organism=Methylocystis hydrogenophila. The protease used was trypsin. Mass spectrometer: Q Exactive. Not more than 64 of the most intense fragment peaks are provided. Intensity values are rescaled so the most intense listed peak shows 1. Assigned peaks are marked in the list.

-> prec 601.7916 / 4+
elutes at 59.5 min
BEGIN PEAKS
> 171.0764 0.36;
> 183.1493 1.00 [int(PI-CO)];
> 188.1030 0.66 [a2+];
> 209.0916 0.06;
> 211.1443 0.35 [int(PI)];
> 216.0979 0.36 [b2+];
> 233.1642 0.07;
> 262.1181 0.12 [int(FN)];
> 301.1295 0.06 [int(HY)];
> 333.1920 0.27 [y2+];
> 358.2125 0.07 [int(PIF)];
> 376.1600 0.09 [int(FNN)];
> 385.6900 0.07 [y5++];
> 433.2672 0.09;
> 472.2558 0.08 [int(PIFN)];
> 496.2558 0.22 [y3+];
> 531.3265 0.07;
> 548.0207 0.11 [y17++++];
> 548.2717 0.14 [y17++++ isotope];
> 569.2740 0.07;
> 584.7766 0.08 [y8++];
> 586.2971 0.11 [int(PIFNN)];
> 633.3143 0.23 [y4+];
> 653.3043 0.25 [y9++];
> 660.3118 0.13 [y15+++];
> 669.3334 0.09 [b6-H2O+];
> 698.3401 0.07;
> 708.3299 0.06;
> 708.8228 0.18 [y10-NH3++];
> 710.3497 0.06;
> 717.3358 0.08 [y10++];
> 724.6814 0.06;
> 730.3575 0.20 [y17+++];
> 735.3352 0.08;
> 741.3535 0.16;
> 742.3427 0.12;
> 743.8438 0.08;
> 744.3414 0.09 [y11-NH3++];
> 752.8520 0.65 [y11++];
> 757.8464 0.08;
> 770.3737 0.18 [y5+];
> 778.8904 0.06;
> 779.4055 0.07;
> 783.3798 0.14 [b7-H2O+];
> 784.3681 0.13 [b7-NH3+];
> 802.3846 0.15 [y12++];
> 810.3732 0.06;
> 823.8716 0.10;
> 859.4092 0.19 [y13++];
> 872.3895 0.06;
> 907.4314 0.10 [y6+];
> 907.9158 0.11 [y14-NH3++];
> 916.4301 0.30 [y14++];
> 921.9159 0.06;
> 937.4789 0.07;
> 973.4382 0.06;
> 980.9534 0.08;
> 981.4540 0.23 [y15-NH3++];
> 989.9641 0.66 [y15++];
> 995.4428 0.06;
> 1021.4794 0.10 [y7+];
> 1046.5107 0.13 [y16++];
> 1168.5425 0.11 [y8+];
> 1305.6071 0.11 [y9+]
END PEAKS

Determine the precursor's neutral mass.
Take the m/z, subtract 1.00728, multiply what remains by 4, and you get 2403.137 Da.

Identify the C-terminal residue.
Lysine, i.e. K.

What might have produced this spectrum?
NTPIFNNVAQHFNHHHYWK, 99%